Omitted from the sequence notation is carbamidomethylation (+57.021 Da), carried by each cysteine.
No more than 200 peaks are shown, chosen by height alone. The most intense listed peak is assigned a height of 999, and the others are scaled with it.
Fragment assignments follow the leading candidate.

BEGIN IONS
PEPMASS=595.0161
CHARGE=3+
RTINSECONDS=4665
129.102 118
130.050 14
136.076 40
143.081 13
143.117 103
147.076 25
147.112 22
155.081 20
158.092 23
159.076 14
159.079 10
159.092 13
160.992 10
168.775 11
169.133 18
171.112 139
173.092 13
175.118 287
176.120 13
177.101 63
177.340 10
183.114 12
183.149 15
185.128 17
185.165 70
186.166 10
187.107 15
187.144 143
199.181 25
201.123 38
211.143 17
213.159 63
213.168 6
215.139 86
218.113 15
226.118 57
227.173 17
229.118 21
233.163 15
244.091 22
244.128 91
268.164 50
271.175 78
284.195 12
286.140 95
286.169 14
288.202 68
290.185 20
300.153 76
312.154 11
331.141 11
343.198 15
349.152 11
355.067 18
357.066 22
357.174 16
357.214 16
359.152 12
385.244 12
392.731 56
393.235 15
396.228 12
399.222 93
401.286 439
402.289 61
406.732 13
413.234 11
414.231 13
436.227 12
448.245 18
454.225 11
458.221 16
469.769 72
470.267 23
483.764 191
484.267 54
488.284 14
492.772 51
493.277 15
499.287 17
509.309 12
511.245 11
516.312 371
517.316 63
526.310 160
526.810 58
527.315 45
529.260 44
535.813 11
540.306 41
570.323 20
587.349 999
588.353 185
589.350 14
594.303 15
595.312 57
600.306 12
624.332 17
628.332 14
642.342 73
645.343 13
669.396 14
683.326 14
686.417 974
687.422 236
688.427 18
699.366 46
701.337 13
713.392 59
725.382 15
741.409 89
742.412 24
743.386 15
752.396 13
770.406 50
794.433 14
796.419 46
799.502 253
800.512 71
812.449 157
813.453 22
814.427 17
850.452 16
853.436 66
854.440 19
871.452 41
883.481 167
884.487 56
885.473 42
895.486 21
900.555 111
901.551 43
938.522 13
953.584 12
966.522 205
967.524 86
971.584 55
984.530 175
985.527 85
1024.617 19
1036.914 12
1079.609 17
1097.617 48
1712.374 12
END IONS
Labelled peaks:
- y(1) +R, 175.118
- y(2) +I, 288.202
- y(3) +L, 401.286
- y(4) +D, 516.312
- y(5) +A, 587.349
- y(6) +V, 686.417
- y(7) +L, 799.502
- y(8) +T, 900.555
- y(9) +A, 971.584
- b(2) +IG, 171.112
- b(3) +L, 284.195
- b(4) +D, 399.222
- b(6) +KD, 642.342
- b(7) +V, 741.409
- b(8) +A, 812.449
- b(8)^2, 406.732
- b(9) +A, 883.481
- b(10) +T, 984.530
- b(10)^2, 492.772
- b(11) +L, 1097.617
- y(1)-NH3, 158.092
- y(2)-NH3, 271.175
- y(4)-NH3, 499.287
- y(5)-NH3, 570.323
- y(6)-NH3, 669.396
- y(10)-H2O, 1024.617
- b(5)-H2O, 509.309
- b(6)-H2O, 624.332
- b(8)-H2O, 794.433
- b(10)-H2O, 966.522
- b(10)-H2O^2, 483.764
- b(11)-H2O, 1079.609
- b(11)-H2O^2, 540.306
- a(2), 143.117
- AA internal, 143.081
- AT-H2O internal, 155.081
- AT internal, 173.092
- LV-CO internal, 185.165
- TL-CO internal, 187.144
- LI-CO internal, 199.181
- LD-CO internal, 201.123
- LV internal, 213.159
- TL internal, 215.139
- LI internal, 227.173
- LD internal, 229.118
- DK internal, 244.128
- GLD internal, 286.140
- ADL internal, 300.153
- KDV internal, 343.198
- DVAA internal, 357.174
- LDK internal, 357.214
- DKD internal, 359.152
- ATLV internal, 385.244
- GLDK internal, 414.231
- DKDV internal, 458.221
- y(1) 13C, 176.120
- LV-CO internal 13C, 186.166
- y(3) 13C, 402.289
- b(10)-H2O^2 13C, 484.267
- b(10)^2 13C, 493.277
- y(4) 13C, 517.316
- y(5) 13C, 588.353
- y(6) 13C, 687.422
- y(6) 13C2, 688.427
- b(7) 13C, 742.412
- y(7) 13C, 800.512
- b(8) 13C, 813.453
- b(9) 13C, 884.487
- y(8) 13C, 901.551
- b(10)-H2O 13C, 967.524
- b(10) 13C, 985.527
Putative peptide: IGLDKDVAATLVADLIR (firm)
Molecular formula: C79H139N21O25
Precursor error: +0.8 ppm
Intensity explained: 79%
Cleavages seen: 14 of 16
Protein: NAD(P)(+) transhydrogenase (Si-specific) (PHATRDRAFT_45428, B7FXN2)
Position in protein: 355-371
Taxon: Phaeodactylum tricornutum
Residues whose order the peaks leave open: I1-G2, K5-D6

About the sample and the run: Sample organism: Phaeodactylum tricornutum. Sample details: material: cells. Proteins were digested with trypsin. Acquired on Q Exactive Plus.